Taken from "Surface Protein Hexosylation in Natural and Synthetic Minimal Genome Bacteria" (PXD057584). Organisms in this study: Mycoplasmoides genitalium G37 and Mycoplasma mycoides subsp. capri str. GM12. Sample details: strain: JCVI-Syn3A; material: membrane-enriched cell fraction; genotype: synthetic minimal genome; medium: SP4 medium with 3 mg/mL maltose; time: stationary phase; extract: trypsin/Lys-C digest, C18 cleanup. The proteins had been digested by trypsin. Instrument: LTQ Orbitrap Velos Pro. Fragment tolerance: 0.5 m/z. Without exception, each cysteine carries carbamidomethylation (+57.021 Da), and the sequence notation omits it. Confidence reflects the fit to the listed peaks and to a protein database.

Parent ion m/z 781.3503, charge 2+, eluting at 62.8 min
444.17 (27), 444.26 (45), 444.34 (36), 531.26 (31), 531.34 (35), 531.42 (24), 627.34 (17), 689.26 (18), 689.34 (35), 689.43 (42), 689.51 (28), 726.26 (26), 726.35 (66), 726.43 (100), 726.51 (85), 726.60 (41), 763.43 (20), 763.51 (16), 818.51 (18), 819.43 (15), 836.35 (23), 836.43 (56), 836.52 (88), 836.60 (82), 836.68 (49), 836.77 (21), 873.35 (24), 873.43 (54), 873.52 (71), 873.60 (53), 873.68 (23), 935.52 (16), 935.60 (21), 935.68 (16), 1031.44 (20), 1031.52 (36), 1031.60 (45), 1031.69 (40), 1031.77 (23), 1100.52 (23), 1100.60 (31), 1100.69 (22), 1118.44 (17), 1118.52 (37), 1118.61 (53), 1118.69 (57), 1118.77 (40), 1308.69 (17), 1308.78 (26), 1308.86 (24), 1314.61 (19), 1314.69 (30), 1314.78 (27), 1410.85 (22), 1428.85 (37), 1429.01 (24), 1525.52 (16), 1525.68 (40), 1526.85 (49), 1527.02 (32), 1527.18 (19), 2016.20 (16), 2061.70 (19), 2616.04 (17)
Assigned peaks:
m/z 444.26: y(4)
m/z 531.34: y(5)
m/z 689.43: y(7)
m/z 836.52: y(8)
m/z 935.60: y(9)
m/z 627.34: b(5)
m/z 726.43: b(6)
m/z 873.52: b(7)
m/z 1031.60: b(9)
m/z 1118.69: b(10)
m/z 1314.69: b(12)
m/z 1428.85: b(13)
m/z 818.51: y(8)-H2O
m/z 1100.60: b(10)-H2O
m/z 1410.85: b(13)-H2O
Suggested sequence: DHNPYVFGTSPVND (90%)
Modified residues: none
Chemical formula: C69H96N18O24
Theoretical neutral mass: 1560.6845 Da
Precursor error: +1.0 ppm
Explained intensity: 30%
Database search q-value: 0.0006
Source protein: Lipoprotein (TS59_1051, A0AAE2JTU3)
Neutral mass: 1560.686 Da
Cleavage: one end was not made by the enzyme
Order taken from the database: D1-Y5, G8-T9, P11-V12